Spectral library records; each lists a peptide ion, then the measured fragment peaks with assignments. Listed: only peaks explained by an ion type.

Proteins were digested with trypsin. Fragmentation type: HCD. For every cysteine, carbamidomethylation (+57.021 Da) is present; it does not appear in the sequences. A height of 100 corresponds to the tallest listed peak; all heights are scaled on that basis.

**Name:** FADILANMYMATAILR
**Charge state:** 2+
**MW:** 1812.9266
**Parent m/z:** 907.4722
m/e | norm. int. | ion
--- | --- | ---
175.119 | 11.68 | y1
191.117 | 14.25 | a2
199.181 | 5.68 | int. IL-CO
201.123 | 16.92 | int. DI-CO
219.112 | 22.74 | b2
227.175 | 9.22 | int. IL
229.118 | 7.05 | int. DI
288.204 | 9.54 | y2
299.171 | 4.00 | int. LAN
300.155 | 12.19 | int. ADI
334.139 | 96.58 | b3
342.203 | 7.31 | int. DIL
401.287 | 5.19 | y3
413.240 | 10.28 | int. ADIL
419.228 | 30.96 | a4
447.222 | 25.20 | b4
472.325 | 7.76 | y4
532.315 | 9.49 | a5
560.309 | 7.01 | b5
573.371 | 13.49 | y5
631.347 | 4.95 | b6
644.409 | 20.08 | y6
775.447 | 32.25 | y7
876.428 | 4.52 | b8
938.510 | 64.99 | y8
1069.551 | 29.42 | y9
1183.594 | 76.61 | y10
1237.598 | 7.97 | y11-NH3
1254.632 | 100.00 | y11
1350.693 | 6.98 | y12-NH3
1367.719 | 57.18 | y12
1595.825 | 4.57 | y14
Probability correct: 0.99

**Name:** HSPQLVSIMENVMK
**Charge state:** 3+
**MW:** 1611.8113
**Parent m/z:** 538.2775
m/e | norm. int. | ion
--- | --- | ---
147.113 | 78.71 | y1
225.099 | 25.15 | b2
225.608 | 31.04 | b4++
450.210 | 93.05 | b4
535.298 | 27.46 | a5
545.281 | 40.78 | b5-H2O
563.294 | 100.00 | b5
620.315 | 34.71 | y5
751.355 | 88.35 | y6
864.440 | 87.51 | y7
Probability correct: 0.99

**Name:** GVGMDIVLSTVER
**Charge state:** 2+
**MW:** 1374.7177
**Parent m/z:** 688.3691
m/e | norm. int. | ion
--- | --- | ---
157.097 | 13.99 | b2
161.074 | 4.64 | int. GM-CO
175.119 | 15.22 | y1
189.069 | 7.59 | int. GM
201.123 | 8.55 | int. LS
214.118 | 33.50 | b3
229.118 | 4.15 | int. DI
247.075 | 4.45 | int. MD
304.095 | 20.36 | int. GMD
360.158 | 4.29 | int. MDI
403.165 | 5.15 | int. VGMD
417.179 | 5.75 | int. GMDI
442.176 | 7.57 | b5-H2O
460.182 | 6.36 | b5
504.277 | 13.00 | y4
545.277 | 4.64 | a6
573.267 | 6.84 | b6
591.309 | 44.26 | y5
704.393 | 81.01 | y6
803.461 | 100.00 | y7
916.545 | 37.57 | y8
1031.572 | 62.50 | y9
1162.616 | 5.09 | y10
1219.633 | 30.42 | y11
Probability correct: 0.99

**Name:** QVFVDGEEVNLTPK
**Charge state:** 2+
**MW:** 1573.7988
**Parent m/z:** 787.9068
m/e | norm. int. | ion
--- | --- | ---
147.112 | 10.93 | y1
200.139 | 100.00 | a2
210.123 | 34.89 | b2-H2O
211.107 | 7.88 | b2-NH3
219.148 | 20.96 | int. VF-CO
226.154 | 10.00 | y2-H2O
228.134 | 58.25 | b2
244.165 | 89.36 | y2
247.145 | 10.99 | int. VF
345.213 | 37.62 | y3
357.192 | 17.83 | b3-H2O
358.175 | 17.99 | b3-NH3
375.203 | 41.87 | b3
457.251 | 10.24 | b4-NH3
458.299 | 10.53 | y4
571.291 | 13.51 | b5-H2O
778.908 | 14.27 | precursor-H2O++
779.401 | 33.06 | precursor-NH3++
929.505 | 13.06 | y8
986.507 | 50.93 | y9
1101.542 | 92.68 | y10
1200.606 | 17.04 | y11
1314.634 | 11.55 | b12-NH3
1347.698 | 65.62 | y12
Probability correct: 0.99